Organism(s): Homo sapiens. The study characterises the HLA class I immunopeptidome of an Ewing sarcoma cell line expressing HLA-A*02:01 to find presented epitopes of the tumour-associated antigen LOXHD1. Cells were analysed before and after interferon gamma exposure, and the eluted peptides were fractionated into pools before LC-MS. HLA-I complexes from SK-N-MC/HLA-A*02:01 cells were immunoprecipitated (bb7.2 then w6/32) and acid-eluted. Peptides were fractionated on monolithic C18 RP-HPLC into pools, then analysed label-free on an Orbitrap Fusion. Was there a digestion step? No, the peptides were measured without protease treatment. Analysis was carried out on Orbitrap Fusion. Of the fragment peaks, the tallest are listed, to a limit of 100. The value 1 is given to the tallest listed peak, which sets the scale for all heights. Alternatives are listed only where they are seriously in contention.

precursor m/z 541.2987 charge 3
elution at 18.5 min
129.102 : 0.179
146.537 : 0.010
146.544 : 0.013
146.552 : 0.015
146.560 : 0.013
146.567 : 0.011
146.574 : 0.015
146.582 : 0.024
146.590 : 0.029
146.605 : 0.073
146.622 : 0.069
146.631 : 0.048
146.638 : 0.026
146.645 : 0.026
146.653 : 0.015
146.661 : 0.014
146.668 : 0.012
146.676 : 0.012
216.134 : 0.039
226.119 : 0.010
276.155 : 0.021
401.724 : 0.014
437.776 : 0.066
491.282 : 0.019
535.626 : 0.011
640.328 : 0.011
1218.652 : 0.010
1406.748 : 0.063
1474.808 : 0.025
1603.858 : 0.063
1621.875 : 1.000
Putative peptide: SKKDKNTDTLSKKE (confidence 0.90)
Modifications: none
Chemical formula: C67H120N20O26
Precursor error: +3.7 ppm
Matched intensity: 61%
Cleavages seen: 5 of 13
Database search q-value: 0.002
Protein: Filaggrin (FLG, P20930)
Position in protein: 19-32
Taxon: Homo sapiens
Observed mass: 1620.874 Da
Order taken from the database: S1-K2, K3-T7, D8-L10, S11-K12
Fragment ions:
1621.88 → precursor
1406.75 → y12
216.13 → b2
1474.81 → b13
276.16 → y2
491.28 → y4
401.72 → b7^2
535.63 → precursor-NH3^3